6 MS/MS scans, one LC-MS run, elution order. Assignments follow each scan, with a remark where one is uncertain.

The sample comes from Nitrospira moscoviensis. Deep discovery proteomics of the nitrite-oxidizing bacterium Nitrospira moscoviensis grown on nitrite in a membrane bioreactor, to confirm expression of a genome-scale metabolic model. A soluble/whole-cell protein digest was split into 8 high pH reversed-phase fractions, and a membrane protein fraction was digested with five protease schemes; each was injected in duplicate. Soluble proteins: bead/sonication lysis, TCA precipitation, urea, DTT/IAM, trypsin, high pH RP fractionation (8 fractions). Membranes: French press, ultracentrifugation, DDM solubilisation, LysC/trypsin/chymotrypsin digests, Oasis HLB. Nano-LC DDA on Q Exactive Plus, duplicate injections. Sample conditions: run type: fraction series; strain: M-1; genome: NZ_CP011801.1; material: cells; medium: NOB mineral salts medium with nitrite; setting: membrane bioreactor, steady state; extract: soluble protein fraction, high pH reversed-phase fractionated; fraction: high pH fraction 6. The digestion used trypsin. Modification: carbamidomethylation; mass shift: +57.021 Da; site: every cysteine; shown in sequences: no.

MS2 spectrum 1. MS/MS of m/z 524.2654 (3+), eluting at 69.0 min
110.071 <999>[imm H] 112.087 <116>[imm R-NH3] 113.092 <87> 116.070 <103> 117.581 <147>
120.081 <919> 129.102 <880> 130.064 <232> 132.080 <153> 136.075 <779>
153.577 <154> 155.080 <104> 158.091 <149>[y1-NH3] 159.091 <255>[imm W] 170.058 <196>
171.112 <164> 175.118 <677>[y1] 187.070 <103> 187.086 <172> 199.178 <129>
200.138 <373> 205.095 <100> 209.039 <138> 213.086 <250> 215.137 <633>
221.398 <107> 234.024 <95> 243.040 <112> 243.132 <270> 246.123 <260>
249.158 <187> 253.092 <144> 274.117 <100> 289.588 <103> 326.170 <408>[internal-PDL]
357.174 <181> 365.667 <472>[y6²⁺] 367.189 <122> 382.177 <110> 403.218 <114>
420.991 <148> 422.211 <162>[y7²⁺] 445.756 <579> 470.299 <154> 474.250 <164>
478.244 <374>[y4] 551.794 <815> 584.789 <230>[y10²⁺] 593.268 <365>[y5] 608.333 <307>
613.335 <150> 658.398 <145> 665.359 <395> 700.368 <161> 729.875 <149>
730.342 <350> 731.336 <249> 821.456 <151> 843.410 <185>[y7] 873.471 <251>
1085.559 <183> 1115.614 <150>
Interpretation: KSWPDLLHDAMTR via the M+1 peak
P(correct): 0.99
Monoisotopic mass: 1568.7769 Da
Explained intensity: 26%
Neutral mass: 1569.774 Da (M+1 peak)
Residues the ladder does not order: K1-W3, P4-L6, A10-T12

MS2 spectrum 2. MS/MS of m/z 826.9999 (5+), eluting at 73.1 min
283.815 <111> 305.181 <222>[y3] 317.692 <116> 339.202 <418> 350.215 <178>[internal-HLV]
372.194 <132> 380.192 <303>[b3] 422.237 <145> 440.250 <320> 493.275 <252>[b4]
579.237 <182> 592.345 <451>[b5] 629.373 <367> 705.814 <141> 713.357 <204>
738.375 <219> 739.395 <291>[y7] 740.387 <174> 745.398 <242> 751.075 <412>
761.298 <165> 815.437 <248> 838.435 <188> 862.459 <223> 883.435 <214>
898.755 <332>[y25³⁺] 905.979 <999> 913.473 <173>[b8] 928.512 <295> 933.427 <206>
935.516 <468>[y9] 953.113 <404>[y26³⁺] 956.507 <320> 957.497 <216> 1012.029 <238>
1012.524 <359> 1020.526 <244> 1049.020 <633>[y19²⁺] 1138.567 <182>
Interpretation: IEHLVYASSSSVYGGNTHMPFSIHDNVDHPVSLYAASK via the M+1 peak
P(correct): 0.85
Monoisotopic mass: 4128.9640 Da
Explained intensity: 34%
Neutral mass: 4129.963 Da (M+1 peak)
Residues the ladder does not order: I1-H3, Y6-S8, S9-V12, G14-M19, P20-H29, P30-V31, S32-A35, A36-K38

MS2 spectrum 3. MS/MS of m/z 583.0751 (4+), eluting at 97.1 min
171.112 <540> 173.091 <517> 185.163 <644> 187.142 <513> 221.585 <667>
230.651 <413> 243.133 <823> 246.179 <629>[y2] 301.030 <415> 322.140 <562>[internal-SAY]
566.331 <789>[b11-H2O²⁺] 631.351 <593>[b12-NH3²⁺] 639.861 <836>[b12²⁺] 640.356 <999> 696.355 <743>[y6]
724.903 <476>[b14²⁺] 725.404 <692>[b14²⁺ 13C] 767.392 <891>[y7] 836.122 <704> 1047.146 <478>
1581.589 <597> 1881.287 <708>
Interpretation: KGDLLALLHSTELGLAESAYVK via the M+1 peak
P(correct): 0.60
Neutral mass: 2328.271 Da (M+1 peak)

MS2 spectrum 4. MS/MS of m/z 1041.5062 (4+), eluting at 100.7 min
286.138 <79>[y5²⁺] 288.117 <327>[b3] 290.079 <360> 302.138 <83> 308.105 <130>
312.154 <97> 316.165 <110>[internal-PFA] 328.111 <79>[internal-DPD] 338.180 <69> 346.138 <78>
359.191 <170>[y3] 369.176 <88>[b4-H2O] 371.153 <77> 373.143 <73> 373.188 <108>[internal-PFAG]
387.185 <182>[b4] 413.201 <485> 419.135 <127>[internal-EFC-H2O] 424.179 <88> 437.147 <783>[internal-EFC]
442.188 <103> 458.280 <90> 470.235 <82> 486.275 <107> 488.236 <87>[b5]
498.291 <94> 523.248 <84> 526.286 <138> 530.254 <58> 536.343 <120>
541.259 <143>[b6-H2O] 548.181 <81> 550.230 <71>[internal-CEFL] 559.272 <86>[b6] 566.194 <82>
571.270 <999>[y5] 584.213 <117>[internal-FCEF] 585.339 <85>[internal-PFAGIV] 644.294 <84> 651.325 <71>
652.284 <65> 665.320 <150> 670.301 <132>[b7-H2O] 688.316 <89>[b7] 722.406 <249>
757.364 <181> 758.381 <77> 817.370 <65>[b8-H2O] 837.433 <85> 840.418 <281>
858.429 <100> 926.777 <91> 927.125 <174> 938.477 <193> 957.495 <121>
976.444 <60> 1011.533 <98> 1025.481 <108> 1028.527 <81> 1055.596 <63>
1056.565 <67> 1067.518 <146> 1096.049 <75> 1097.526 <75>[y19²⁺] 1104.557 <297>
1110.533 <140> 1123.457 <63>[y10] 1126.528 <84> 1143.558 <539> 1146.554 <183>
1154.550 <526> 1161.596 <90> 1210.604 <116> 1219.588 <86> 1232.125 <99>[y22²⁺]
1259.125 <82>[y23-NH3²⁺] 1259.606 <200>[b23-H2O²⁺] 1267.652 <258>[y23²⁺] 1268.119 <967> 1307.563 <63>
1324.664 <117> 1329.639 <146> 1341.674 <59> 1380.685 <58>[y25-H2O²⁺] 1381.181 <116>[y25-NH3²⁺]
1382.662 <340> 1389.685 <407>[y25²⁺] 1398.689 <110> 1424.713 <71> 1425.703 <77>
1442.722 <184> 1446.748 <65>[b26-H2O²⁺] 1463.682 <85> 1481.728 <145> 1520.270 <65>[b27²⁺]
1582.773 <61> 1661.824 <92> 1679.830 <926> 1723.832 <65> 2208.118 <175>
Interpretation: GTEVTAEFCEFLPFAGIVVNTRPFKVENHDADPDDPK via the M+1 peak
P(correct): 0.90
Monoisotopic mass: 4160.9790 Da
Explained intensity: 33%
Neutral mass: 4161.996 Da (M+1 peak)
Residues the ladder does not order: G1-E3, F8-L12, P13-F14, G16-V18, V19-E27, N28-D32, P33-D34, D35-K37

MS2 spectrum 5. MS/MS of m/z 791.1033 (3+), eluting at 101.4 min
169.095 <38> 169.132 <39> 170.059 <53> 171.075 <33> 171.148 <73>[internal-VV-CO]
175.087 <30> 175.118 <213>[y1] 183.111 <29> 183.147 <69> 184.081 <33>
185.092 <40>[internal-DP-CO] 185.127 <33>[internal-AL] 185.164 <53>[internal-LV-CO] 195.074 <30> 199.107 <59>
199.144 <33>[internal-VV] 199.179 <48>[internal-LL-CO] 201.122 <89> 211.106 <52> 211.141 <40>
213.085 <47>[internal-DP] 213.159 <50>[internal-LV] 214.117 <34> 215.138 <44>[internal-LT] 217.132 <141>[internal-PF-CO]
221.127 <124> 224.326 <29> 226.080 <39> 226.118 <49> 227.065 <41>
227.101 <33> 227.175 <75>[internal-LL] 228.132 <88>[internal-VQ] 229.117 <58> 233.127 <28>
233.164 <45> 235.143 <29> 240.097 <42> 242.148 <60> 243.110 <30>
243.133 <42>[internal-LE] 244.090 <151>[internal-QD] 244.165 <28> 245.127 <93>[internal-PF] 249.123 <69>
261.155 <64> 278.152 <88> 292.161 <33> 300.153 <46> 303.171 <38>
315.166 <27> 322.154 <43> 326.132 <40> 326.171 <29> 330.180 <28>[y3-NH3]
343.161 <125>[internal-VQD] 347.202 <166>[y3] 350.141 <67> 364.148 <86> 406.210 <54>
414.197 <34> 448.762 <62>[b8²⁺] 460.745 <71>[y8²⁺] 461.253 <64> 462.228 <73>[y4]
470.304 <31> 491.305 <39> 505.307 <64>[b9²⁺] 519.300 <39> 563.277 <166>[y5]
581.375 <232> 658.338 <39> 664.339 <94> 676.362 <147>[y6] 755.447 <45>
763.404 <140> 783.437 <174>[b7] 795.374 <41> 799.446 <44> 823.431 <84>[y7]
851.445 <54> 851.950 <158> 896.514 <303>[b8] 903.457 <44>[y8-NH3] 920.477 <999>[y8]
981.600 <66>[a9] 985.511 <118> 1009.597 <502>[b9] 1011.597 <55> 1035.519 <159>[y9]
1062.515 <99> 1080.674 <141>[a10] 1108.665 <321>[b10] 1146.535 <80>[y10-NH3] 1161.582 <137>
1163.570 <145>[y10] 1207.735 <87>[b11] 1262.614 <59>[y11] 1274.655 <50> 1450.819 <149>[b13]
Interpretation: AALERLELLVVQDPFLTDTAR via the M+1 peak
P(correct): 0.99
Monoisotopic mass: 2369.2955 Da
Explained intensity: 61%
Neutral mass: 2370.288 Da (M+1 peak)
Residues the ladder does not order: A1-E7, T19-A20

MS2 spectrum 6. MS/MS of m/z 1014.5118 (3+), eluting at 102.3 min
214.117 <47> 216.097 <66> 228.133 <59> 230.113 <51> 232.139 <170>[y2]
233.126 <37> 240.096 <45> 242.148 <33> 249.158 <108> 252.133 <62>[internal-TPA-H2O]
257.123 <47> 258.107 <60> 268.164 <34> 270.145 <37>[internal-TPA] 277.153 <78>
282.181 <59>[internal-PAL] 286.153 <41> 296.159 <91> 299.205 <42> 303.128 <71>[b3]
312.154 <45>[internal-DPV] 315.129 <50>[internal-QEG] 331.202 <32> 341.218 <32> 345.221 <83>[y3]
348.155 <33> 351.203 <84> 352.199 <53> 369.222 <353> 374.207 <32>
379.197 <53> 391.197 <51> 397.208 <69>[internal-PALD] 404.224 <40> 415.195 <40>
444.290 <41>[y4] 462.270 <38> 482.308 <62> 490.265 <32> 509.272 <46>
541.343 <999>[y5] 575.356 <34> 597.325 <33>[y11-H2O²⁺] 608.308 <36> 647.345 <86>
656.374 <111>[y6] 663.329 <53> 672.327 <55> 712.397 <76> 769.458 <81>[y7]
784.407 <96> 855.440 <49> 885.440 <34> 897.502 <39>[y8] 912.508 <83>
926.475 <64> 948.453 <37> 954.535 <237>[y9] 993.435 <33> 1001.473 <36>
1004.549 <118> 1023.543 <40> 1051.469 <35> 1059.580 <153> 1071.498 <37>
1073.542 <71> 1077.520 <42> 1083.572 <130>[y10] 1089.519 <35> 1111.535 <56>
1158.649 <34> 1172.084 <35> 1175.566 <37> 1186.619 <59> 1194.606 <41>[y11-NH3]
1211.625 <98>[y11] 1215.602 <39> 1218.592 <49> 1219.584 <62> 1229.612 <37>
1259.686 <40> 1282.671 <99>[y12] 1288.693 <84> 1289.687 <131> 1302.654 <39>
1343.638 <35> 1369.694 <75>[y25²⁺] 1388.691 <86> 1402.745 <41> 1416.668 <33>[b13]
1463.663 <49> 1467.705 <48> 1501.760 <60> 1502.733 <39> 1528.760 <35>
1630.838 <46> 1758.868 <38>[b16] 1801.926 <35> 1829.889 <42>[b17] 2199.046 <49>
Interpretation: SNTPALDEFGRDLTQLAQEGQLDPVIGR via the M+1 peak
P(correct): 0.90
Monoisotopic mass: 3039.5261 Da
Explained intensity: 39%
Neutral mass: 3040.514 Da (M+1 peak)
Residues the ladder does not order: S1-T3, P4-L13, T14-L16, G27-R28